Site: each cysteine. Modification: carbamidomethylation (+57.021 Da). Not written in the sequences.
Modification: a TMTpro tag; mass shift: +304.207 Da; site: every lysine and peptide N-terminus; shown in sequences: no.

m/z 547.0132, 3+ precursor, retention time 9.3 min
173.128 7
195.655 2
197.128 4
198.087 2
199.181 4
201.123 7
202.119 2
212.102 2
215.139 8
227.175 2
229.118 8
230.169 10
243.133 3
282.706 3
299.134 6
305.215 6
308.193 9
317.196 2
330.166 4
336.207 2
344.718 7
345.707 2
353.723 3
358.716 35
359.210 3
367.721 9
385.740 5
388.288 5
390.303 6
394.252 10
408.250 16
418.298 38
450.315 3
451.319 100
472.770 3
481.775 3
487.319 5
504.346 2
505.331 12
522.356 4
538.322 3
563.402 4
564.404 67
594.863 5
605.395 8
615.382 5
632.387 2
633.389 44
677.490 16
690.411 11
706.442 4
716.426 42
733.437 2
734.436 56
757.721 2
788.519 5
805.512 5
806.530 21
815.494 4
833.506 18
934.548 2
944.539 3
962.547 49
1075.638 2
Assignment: ISQTVEILK (prob. 0.99)
Elemental formula: C62[13C]14H133N13[15N]4O21; Monoisotopic mass: 1638.0213 Da; Precursor mass error: -2.2 ppm; Matched intensity: 76%
Assigned peaks: 451.319: y1+; 564.404: y2+; 734.436: b4+; 962.547: b6+; 633.389: b3+; 716.426: b4-H2O+; 418.298: b1+; 806.530: y4+; 833.506: b5+; 677.490: y3+; 505.331: b2+; 229.118: VE internal; 605.395: a3+; 215.139: EI-CO internal; 201.123: TV internal; 173.128: TV-CO internal; 305.215: tag ion; 390.303: a1+; 487.319: b2-H2O+; 788.519: y4-H2O+; 615.382: b3-H2O+; 805.512: a5+; 815.494: b5-H2O+; 706.442: a4+; 330.166: TVE internal; 199.181: IL-CO internal; 282.706: y2++; 243.133: EI internal; 944.539: b6-H2O+; 934.548: a6+; 1075.638: b7+; 227.175: IL internal

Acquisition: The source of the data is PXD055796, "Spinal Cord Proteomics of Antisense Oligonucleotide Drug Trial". Taxonomy: Homo sapiens. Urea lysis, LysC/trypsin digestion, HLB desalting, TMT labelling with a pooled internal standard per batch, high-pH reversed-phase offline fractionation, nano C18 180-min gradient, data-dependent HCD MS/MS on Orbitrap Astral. The sample: run type: fraction series; material: spinal cord tissue; extract: high-pH reversed-phase peptide fraction; fraction: 06. Digestion protease: trypsin. Fragmentation was carried out by HCD, with Orbitrap Astral as the instrument.